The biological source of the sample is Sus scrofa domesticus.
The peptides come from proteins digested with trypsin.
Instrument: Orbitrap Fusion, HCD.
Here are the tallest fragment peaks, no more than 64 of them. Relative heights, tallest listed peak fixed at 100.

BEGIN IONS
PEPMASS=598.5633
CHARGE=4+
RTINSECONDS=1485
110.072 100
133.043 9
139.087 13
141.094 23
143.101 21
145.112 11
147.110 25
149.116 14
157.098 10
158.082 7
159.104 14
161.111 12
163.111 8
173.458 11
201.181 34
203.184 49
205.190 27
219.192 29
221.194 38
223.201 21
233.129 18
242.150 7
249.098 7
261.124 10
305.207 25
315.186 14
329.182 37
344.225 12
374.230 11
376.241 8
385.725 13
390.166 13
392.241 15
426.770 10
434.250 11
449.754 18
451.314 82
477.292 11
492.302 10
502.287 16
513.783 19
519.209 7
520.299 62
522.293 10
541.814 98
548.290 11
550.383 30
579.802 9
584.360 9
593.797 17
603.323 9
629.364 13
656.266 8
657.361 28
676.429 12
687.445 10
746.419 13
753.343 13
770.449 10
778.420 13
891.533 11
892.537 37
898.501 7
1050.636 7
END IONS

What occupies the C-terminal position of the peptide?
Lysine [K].

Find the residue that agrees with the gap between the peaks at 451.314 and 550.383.
Subtraction gives 99.069, which matches the residue mass of valine (V) (99.068).

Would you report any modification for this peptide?
Yes. Modification entry: an iTRAQ 8-plex tag on the N-terminus, carbamidomethylation on C7 and an iTRAQ 8-plex tag on K14.

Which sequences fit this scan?
(itraq8)-SQHLQQC(cam)PYEEHVK(itraq8)
Conf.: 99%

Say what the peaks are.
* 110.072 = Imm-H
* 133.043 = Imm-C(cam)
* 329.182 = b3++
* 344.225 = y3++
* 385.725 = b4++
* 390.166 = int PYE
* 392.241 = b1+
* 449.754 = b5++
* 451.314 = y1+
* 492.302 = a2+
* 502.287 = b2-H2O+
* 513.783 = b6++
* 519.209 = int PYEE
* 520.299 = b2+
* 550.383 = y2+
* 593.797 = b7++
* 603.323 = y7++
* 629.364 = a3+
* 656.266 = int PYEEH
* 657.361 = b3+
* 687.445 = y3+
* 770.449 = b4+
* 898.501 = b5+